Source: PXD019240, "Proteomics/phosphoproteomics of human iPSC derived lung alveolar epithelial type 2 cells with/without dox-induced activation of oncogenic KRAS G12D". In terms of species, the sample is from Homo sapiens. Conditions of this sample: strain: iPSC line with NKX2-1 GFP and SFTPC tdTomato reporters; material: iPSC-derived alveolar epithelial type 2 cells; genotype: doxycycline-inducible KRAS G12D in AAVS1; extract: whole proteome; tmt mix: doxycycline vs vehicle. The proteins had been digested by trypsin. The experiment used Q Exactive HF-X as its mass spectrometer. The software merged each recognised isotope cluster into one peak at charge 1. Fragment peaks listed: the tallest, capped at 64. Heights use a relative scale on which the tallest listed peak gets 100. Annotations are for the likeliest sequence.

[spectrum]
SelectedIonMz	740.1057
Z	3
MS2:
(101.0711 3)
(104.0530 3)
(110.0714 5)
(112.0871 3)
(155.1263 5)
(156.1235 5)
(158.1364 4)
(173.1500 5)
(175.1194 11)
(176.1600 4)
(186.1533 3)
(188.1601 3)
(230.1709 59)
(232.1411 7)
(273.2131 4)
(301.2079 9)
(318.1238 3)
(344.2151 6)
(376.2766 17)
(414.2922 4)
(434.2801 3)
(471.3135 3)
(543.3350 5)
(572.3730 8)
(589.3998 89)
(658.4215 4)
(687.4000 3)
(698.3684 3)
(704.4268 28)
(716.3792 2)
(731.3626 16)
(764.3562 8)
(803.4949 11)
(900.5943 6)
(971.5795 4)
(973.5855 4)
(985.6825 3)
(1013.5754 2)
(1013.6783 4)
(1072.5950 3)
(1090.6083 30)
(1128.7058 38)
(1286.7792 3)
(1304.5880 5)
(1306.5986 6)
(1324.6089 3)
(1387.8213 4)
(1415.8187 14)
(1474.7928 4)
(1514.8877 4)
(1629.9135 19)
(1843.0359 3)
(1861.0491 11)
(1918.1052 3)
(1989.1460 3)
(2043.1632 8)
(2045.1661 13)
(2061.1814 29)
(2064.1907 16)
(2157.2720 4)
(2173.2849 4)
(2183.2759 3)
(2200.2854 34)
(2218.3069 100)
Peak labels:
y1 376.2766
y3 589.3998
y4 704.4268
y5 803.4949
y8 1090.6083
y13 1918.1052
b1 301.2079
b2 414.2922
b3 543.3350
b4 900.5943
b5 1013.6783
b6 1128.7058
b8 1286.7792
b9 1415.8187
b10 1514.8877
b11 1629.9135
b13 1843.0359
y3-NH3 572.3730
y4-NH3 687.4000
y8-H2O 1072.5950
a1 273.2131
a5 985.6825
a9 1387.8213
p 2218.3069
immonium R-NH3 112.0871
cleaved tag 230.1709
Ranking:
1. (tmt)-ALEK(tmt)LDGTEVN(deam)GRK(tmt) | 0.99
Modifications: a TMT 6/10/11-plex tag on the N-terminus, a TMT 6/10/11-plex tag on K4, deamidation on N11 and a TMT 6/10/11-plex tag on K14
Calculated monoisotopic mass: 2217.2937 Da
Organism: Homo sapiens
Neutral mass: 2217.295 Da
Order taken from the database: G7-T8, G12-R13